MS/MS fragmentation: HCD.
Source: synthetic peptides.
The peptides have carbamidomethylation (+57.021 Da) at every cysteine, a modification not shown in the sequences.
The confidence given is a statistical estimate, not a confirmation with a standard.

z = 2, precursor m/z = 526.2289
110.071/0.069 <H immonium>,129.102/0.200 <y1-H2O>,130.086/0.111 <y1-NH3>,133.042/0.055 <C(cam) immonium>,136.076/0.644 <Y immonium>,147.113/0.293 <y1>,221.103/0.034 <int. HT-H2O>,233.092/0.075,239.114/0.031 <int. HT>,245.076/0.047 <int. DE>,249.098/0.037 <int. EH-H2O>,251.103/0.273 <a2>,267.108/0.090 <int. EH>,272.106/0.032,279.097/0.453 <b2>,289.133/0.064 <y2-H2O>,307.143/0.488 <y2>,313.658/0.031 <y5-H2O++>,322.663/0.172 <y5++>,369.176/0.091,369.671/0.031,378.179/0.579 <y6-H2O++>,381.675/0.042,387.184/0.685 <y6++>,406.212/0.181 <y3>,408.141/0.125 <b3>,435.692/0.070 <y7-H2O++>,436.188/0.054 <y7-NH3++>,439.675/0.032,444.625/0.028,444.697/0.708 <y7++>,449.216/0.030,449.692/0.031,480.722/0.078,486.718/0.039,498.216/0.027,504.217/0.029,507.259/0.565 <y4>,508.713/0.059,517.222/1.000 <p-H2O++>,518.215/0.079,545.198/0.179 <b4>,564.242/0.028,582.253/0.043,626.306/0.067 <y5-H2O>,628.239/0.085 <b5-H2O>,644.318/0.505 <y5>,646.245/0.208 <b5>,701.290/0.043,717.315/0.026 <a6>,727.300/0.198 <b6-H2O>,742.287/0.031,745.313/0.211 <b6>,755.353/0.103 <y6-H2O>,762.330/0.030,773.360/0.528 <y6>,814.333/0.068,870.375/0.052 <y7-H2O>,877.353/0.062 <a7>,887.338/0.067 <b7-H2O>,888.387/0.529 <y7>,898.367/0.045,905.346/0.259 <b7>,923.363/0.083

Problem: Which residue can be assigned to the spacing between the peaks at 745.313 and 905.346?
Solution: Here the gap is 160.033, a match for cysteine (C) with carbamidomethylation with its residue mass of 160.031.

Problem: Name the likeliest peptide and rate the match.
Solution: YDEHTVCK (99%)

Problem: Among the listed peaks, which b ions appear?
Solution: b2, b3, b4, b5, b6 and b7.

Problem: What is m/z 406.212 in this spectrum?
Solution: m/z: 406.212 | Ion: y3 | Description: the last 3 residues (VCK), charge 1+

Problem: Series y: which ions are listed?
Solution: y1, y2, y3, y4, y5, y6 and y7.

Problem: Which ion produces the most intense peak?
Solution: Peak m/z 517.222 -> p-H2O++: the whole peptide after loss of water.